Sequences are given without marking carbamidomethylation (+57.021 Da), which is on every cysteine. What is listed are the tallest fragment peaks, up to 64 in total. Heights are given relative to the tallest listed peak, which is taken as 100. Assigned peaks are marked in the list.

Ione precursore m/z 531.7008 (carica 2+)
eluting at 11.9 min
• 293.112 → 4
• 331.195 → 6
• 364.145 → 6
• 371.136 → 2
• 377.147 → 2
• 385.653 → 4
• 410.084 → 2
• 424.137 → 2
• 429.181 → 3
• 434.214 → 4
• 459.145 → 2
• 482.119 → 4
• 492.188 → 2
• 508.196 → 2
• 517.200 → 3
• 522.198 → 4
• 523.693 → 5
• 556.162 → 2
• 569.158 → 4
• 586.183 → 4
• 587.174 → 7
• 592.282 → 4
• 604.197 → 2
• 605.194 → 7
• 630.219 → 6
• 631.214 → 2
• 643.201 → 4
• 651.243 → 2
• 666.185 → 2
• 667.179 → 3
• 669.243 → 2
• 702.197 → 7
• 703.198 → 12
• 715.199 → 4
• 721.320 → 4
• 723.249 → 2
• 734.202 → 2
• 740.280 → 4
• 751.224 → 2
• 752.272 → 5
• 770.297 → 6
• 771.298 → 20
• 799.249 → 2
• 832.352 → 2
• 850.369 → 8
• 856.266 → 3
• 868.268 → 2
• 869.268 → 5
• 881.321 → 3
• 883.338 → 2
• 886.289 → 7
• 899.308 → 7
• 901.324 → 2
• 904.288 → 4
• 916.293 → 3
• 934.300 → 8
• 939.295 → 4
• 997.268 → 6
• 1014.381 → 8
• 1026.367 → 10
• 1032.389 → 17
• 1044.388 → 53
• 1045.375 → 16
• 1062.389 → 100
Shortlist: no reliable match

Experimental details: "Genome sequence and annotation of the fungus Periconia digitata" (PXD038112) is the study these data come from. The sample material stems from Periconia digitata. Recorded for this sample: strain: Y3 (CNCM I-4278); material: mycelium. Protease for the digest: trypsin. Measurements were performed with timsTOF Pro as the instrument.